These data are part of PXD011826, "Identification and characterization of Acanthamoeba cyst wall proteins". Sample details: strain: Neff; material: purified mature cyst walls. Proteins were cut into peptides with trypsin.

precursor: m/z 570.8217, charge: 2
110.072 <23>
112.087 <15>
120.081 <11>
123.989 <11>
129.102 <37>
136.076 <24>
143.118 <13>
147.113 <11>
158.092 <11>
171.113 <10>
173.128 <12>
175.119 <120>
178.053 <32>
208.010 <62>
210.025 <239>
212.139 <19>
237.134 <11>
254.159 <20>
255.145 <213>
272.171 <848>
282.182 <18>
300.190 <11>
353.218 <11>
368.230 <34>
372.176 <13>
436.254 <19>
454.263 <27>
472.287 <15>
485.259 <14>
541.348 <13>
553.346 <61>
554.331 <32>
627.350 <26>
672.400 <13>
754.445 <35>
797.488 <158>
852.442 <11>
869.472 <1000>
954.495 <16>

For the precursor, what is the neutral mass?
1139.629 Da, from (m/z − 1.00728) × 2.

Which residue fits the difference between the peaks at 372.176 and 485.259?
The peaks are 113.083 apart, matching leucine or isoleucine (L/I) with residue mass 113.084.

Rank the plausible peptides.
{"IEELLRDPR": "fairly high"}

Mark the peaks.
imm. R-NH3 112.087; y(1)-NH3 158.092; y(1) 175.119; y(2)-H2O 254.159; y(2)-NH3 255.145; y(2) 272.171; b(3) 372.176; b(4) 485.259; b(6) 754.445; b(7)-NH3 852.442; b(7) 869.472

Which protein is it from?
General stress protein 26 (ACA1_116880, L8H4X0), residues 63 to 71.

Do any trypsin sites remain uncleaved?
1 missed, following R6.

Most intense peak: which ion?
m/z 869.472 is due to b(7), that is, the first 7 residues (IEELLRD), charge 1+.

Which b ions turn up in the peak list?
b3, b4, b6 and b7.